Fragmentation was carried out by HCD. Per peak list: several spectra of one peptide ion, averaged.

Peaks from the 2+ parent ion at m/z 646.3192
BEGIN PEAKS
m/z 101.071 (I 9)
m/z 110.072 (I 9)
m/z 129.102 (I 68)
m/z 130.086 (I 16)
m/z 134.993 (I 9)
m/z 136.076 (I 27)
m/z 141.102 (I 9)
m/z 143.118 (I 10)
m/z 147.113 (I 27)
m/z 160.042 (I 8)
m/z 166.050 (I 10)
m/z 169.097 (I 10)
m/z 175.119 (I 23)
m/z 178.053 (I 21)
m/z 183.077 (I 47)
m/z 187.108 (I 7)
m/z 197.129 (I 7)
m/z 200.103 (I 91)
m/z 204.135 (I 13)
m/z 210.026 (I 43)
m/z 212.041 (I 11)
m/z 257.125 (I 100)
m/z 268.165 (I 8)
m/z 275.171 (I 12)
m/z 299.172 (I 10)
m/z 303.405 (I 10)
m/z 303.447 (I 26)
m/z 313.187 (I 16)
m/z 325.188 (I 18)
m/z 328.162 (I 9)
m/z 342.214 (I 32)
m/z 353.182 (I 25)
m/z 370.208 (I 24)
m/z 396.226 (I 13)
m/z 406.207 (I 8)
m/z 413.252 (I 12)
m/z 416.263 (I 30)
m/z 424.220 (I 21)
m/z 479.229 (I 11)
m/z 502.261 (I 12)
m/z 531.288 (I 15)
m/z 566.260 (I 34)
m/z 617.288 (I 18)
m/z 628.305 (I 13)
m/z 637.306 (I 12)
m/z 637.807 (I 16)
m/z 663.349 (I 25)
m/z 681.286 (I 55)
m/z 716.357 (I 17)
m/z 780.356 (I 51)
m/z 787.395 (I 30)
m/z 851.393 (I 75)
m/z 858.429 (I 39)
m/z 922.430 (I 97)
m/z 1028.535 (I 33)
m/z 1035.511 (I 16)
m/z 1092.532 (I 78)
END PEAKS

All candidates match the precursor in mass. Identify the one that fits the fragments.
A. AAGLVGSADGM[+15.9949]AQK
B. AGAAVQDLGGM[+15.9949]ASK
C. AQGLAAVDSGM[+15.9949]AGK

C, namely AQGLAAVDSGM[+15.9949]AGK. b and y ions matched in the spectrum: 5 for A, 6 for B and 14 for C.

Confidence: near certain, 99%
Identified fragments:
| m/z | ion |
|---|---|
| 147.113 | y1 |
| 204.135 | y2 |
| 275.171 | y3 |
| 479.229 | y5 |
| 566.260 | y6 |
| 681.286 | y7 |
| 780.356 | y8 |
| 851.393 | y9 |
| 922.430 | y10 |
| 1035.511 | y11 |
| 1092.532 | y12 |
| 200.103 | b2 |
| 257.125 | b3 |
| 370.208 | b4 |
| 129.102 | y1-H2O |
| 130.086 | y1-NH3 |
| 187.108 | y2-NH3 |
| 502.261 | y6-CH4SO |
| 617.288 | y7-CH4SO |
| 716.357 | y8-CH4SO |
| 787.395 | y9-CH4SO |
| 858.429 | y10-CH4SO |
| 1028.535 | y12-CH4SO |
| 183.077 | b2-NH3 |
| 353.182 | b4-NH3 |
| 424.220 | b5-NH3 |
| 342.214 | a4 |
| 637.807 | precursor-NH3^2 |
| 299.172 | internal QGL |
| 313.187 | internal GLAA |
| 101.071 | Q immonium |